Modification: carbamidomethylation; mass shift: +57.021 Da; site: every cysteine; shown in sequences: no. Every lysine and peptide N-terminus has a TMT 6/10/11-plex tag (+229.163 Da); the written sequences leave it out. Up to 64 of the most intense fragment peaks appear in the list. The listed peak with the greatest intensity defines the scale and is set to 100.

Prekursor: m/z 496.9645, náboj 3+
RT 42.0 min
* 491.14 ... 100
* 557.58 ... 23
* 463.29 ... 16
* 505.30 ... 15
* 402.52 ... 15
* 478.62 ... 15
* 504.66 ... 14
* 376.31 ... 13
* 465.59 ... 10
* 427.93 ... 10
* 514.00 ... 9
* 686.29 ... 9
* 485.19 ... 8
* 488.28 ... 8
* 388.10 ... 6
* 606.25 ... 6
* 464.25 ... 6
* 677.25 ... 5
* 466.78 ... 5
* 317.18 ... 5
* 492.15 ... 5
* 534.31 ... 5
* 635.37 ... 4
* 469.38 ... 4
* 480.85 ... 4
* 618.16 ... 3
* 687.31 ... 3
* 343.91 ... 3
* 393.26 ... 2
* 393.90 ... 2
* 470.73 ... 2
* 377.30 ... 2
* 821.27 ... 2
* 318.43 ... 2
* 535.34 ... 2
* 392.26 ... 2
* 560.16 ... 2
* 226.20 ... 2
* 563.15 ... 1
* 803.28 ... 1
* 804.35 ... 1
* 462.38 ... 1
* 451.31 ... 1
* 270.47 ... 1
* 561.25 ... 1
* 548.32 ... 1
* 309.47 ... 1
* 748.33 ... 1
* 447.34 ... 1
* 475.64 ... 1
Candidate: AASVQPATASK (high)
Modifications: only the fixed ones | Formula: C59[13C]8H115N15[15N]2O20 | Mass error: +0.2 ppm | Backbone bonds with an ion: 5 of 10 | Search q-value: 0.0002 | From protein: Protein piccolo (Pclo, Q9QYX7) | Position in protein: 606-616 | Stretches of unproven order: A1-Q5, P6-A7
Peak annotations: 376.31 y1, 463.29 y2, 534.31 y3, 635.37 y4, 402.52 y6++, 686.29 b5, 343.91 b5++, 427.93 b7++, 478.62 b8++, 514.00 b9++, 557.58 b10++, 393.26 y6-H2O++, 469.38 b8-H2O++, 491.14 precursor-H2O+++, 377.30 y1 isotope, 464.25 y2 isotope, 535.34 y3 isotope, 687.31 b5 isotope

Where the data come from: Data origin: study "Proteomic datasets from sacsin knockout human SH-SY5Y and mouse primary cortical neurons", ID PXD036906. Species of origin: Mus musculus. Enzymatic digestion was performed using trypsin. The data were collected using CID fragmentation. Fragments were measured at unit resolution, so match them within 0.5 m/z.